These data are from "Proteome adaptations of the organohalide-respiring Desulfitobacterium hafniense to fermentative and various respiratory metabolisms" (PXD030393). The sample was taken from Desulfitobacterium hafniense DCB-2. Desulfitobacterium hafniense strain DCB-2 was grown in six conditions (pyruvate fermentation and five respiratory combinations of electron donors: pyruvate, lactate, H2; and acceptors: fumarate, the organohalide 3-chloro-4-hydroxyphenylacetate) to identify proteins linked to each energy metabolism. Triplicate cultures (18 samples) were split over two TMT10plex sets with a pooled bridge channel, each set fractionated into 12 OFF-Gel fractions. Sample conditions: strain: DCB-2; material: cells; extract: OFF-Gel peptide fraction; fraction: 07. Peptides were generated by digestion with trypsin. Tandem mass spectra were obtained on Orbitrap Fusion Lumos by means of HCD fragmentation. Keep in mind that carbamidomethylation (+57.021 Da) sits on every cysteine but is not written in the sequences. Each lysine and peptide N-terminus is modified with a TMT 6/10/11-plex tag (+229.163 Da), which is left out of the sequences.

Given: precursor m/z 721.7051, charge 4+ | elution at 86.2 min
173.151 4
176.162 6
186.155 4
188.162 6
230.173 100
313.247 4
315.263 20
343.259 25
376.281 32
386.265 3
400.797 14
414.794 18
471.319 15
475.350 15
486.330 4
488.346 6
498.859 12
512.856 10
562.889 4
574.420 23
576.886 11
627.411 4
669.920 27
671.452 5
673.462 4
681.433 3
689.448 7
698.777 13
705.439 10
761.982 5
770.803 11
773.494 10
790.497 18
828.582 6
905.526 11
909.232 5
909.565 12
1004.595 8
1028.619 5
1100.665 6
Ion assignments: 376.28 y1, 475.35 y2, 574.42 y3, 689.45 y4, 790.50 y5, 905.53 y6, 1004.60 y7, 681.43 y8++, 773.49 y10++, 1028.62 y15++, 343.26 b1, 471.32 b2, 828.58 b3, 414.79 b3++, 512.86 b5++, 576.89 b6++, 669.92 b8++, 705.44 b9++, 761.98 b10++, 627.41 b11+++, 698.78 b13+++, 770.80 b15+++, 315.26 a1, 486.33 internal-QK, 230.17 intact tag
Candidate sequences:
1. IQKPVQADALKVDTDVVK | 99%
Chemical formula: C119[13C]16H231N27[15N]4O36 | Monoisotopic mass: 2882.7616 Da | Matched intensity: 81% | Bond coverage: 15 of 17 | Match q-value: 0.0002 | From protein: Putative cell wall binding repeat 2-containing protein (Dhaf_4483, B8FWI6) | Precursor neutral mass: 2882.791 Da | Order taken from the database: P4-V5, A7-D8